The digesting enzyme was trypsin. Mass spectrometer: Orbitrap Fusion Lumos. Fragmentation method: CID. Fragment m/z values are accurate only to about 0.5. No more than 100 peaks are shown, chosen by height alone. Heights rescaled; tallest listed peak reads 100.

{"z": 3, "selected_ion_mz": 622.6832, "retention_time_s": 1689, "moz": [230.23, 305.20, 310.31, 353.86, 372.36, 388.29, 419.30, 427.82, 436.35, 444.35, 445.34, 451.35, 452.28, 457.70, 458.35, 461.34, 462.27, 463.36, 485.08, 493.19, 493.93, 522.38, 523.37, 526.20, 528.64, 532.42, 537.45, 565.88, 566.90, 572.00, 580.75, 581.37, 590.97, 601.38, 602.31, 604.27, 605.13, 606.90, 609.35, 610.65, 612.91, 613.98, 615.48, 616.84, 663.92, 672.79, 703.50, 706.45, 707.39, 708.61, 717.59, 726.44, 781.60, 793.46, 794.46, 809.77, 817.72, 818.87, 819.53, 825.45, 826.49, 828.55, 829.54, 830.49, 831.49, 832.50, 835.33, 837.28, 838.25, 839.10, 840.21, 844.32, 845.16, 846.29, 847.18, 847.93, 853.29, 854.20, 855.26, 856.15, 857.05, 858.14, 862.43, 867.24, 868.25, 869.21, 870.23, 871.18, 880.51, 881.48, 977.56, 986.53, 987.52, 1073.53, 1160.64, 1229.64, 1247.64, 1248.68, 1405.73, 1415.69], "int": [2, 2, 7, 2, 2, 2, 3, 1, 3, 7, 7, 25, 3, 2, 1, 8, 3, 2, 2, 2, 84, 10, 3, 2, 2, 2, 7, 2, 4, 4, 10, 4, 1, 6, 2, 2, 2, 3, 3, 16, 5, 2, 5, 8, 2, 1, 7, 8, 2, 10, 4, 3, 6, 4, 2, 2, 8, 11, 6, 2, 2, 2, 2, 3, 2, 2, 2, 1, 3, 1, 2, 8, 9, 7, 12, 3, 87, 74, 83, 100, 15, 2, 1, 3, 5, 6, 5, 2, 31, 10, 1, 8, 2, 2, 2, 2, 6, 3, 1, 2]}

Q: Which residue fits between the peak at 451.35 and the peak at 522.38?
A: Peak-to-peak difference 71.03; matches alanine (A), residue mass 71.04.

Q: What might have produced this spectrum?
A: (+304.21)-RPGQQDSSSPAK(+304.21), very high, 99%

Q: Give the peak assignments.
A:
493.93	b6²⁺
880.51	y6
451.35	y1
522.38	y2
881.48	y6+i
708.61	b11²⁺
580.75	b8²⁺
616.84	p-H2O³⁺
706.45	y4
461.34	b1
986.53	b6
537.45	b7²⁺
310.31	y3²⁺
703.50	y11²⁺
1247.64	b9
601.38	y3-H2O
615.48	b3
793.46	y5
452.28	y1+i
436.35	b5²⁺
523.37	y2+i
462.27	b1+i
726.44	b4-NH3
1248.68	b9+i
987.52	b6+i
1160.64	b8
1415.69	b11
794.46	y5+i
707.39	y4+i
1073.53	b7
602.31	y3-H2O+i
1405.73	y11

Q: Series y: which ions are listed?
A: y1, y2, y3, y4, y5, y6 and y11.